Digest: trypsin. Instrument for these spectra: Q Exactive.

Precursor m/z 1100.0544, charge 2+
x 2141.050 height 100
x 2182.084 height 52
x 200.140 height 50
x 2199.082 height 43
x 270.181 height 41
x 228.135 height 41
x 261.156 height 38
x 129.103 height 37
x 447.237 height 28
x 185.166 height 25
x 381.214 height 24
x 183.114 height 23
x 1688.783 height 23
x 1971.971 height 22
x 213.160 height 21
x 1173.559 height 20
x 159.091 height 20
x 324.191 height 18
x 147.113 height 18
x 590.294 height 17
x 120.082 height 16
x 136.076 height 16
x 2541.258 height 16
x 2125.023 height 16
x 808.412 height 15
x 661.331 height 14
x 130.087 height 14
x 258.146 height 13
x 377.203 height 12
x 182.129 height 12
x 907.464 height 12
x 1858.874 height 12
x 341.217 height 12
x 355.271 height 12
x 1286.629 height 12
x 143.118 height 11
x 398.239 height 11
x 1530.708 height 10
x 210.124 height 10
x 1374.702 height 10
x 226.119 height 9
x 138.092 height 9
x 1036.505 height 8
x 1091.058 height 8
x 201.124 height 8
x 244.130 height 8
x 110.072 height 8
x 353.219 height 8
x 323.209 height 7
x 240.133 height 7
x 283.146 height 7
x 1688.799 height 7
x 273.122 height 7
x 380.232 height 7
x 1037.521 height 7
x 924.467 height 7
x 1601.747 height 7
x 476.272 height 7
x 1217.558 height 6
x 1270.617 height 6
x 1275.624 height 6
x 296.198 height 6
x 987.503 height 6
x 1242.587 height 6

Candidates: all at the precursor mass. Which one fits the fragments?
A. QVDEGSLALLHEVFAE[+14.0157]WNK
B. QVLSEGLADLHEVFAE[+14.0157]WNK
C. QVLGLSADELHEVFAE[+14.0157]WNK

The answer is C, QVLGLSADELHEVFAE[+14.0157]WNK.

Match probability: 0.90
Fragment ions: y1+ at 147.11, y2+ at 261.16, y3+ at 447.24, y4+ at 590.29, y5+ at 661.33, y6+ at 808.41, y7+ at 907.46, y8+ at 1036.51, y9+ at 1173.56, y10+ at 1286.63, y12+ at 1530.71, y13+ at 1601.75, y14+ at 1688.80, y16+ at 1858.87, y17+ at 1971.97, b2+ at 228.14, b3+ at 341.22, b4+ at 398.24, y1-H2O+ at 129.10, y1-NH3+ at 130.09, y2-NH3+ at 244.13, b2-H2O+ at 210.12, b3-H2O+ at 323.21, b3-NH3+ at 324.19, b4-H2O+ at 380.23, b4-NH3+ at 381.21, b12-NH3+ at 1275.62, b13-NH3+ at 1374.70, a2+ at 200.14, precursor-H2O++ at 1091.06, LS-H2O internal at 183.11, VL-CO internal at 185.17, LS internal at 201.12, VL internal at 213.16, GLS-H2O internal at 240.13, GLS internal at 258.15, VLG internal at 270.18, H immonium at 110.07, F immonium at 120.08, W immonium at 159.09